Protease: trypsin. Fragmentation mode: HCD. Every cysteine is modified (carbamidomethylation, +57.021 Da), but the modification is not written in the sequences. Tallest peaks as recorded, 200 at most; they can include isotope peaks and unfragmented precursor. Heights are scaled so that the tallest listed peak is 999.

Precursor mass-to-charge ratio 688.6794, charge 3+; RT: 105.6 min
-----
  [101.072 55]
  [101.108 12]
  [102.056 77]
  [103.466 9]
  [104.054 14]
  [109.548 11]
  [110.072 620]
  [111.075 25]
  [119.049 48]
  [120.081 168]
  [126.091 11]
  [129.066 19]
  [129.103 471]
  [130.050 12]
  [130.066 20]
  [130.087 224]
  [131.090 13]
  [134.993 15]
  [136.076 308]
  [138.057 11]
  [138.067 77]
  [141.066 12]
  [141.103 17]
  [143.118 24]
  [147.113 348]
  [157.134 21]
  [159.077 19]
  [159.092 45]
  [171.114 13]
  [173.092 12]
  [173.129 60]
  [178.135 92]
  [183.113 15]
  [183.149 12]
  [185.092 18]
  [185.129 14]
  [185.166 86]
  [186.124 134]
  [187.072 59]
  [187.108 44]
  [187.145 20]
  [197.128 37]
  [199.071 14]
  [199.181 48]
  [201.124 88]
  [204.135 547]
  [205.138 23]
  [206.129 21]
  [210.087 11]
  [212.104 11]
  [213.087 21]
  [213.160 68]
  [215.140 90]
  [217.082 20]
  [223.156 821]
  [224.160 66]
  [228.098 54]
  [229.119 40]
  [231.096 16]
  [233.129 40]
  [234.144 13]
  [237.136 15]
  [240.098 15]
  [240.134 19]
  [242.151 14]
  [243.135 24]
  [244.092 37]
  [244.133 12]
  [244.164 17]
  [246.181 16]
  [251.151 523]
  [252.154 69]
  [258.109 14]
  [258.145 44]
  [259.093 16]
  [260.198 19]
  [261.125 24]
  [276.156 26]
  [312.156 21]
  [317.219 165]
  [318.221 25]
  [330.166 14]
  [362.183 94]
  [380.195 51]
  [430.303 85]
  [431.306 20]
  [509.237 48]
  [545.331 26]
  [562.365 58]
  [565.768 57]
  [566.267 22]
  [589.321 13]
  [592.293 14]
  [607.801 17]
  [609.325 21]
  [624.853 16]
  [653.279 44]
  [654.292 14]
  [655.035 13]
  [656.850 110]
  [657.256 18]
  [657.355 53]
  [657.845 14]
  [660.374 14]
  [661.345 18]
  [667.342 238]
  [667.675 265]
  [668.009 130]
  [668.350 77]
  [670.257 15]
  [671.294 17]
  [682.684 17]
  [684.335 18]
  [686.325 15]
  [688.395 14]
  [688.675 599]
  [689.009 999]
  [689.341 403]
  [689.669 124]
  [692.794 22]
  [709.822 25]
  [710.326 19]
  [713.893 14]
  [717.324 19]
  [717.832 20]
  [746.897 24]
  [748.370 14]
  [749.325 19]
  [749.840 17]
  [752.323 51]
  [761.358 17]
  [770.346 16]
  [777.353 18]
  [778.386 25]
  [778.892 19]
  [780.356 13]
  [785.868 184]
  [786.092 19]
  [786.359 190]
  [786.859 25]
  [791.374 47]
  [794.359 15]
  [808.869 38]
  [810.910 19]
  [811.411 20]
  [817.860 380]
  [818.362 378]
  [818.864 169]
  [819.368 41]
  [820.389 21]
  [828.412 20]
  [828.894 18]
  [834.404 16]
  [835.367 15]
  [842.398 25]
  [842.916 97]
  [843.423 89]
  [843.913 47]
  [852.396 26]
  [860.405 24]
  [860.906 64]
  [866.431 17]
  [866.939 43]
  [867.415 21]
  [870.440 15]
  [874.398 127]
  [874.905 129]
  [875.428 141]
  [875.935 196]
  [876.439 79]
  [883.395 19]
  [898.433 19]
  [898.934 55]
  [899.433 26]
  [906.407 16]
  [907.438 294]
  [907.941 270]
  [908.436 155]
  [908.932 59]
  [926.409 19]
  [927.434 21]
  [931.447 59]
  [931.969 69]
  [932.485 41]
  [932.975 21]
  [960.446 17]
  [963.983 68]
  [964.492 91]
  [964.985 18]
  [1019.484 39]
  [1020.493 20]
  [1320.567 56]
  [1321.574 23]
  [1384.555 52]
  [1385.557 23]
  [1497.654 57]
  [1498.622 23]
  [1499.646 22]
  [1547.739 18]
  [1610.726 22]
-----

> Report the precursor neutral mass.
2063.016 Da, from (m/z − 1.00728) × 3.

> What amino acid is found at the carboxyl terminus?
Lysine [K].

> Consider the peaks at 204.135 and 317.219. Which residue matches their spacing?
Subtraction gives 113.084, which matches the residue mass of leucine or isoleucine (L/I) (113.084).

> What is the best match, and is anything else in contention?
HIEEGGESRYM(ox)ITDIIGK (prob. 0.99)

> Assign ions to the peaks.
101.11 imm. K
102.06 imm. E
104.05 imm. M
110.07 imm. H
111.08 imm. H 13C
129.10 y1-H2O
130.09 y1-NH3
131.09 y1-NH3 13C
136.08 imm. Y
143.12 internal IG-CO
147.11 y1
159.08 internal EG-CO
171.11 internal IG
186.12 y2-H2O
187.07 internal EG
187.11 y2-NH3
187.15 internal IT-CO
197.13 internal IT-H2O
199.07 internal ES-H2O
201.12 internal DI-CO
204.14 y2
205.14 y2 13C
215.14 internal IT
217.08 internal ES
223.16 a2
224.16 a2 13C
229.12 internal DI
231.10 internal EE-CO
243.14 internal IE
244.09 internal EGG
251.15 b2
252.15 b2 13C
259.09 internal EE
312.16 internal ITD-H2O
317.22 y3
318.22 y3 13C
330.17 internal ITD
362.18 b3-H2O
380.20 b3
430.30 y4
431.31 y4 13C
509.24 b4
545.33 y5
624.85 y11-CH4SO 2+
653.28 b11 2+
656.85 y11 2+
657.36 y11 2+ 13C
667.34 precursor-CH4SO 3+
667.68 precursor-CH4SO 3+ 13C
668.01 precursor-CH4SO 3+ 13C2
668.35 precursor-CH4SO 3+ 13C3
688.68 precursor 3+
689.01 precursor 3+ 13C
689.34 precursor 3+ 13C2
689.67 precursor 3+ 13C3
709.82 b12 2+
710.33 b12 2+ 13C
752.32 b7
817.86 b14 2+
818.36 b14 2+ 13C
818.86 b14 2+ 13C2
819.37 b14 2+ 13C3
834.40 y15-NH3 2+
842.92 y15 2+
843.42 y15 2+ 13C
874.40 b15 2+
874.91 b15 2+ 13C
898.43 y16-H2O 2+
907.44 y16 2+
907.94 y16 2+ 13C
908.44 y16 2+ 13C2
908.93 y16 2+ 13C3
963.98 y17 2+
964.49 y17 2+ 13C
964.99 y17 2+ 13C2

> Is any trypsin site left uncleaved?
Cleavage did not occur after R9; the total is 1.

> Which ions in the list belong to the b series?
b2, b3, b4, b7, b11, b12, b14 and b15.

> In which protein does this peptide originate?
Acetyl-CoA carboxylase 2 (ACACB, O00763), residues 1882 to 1899.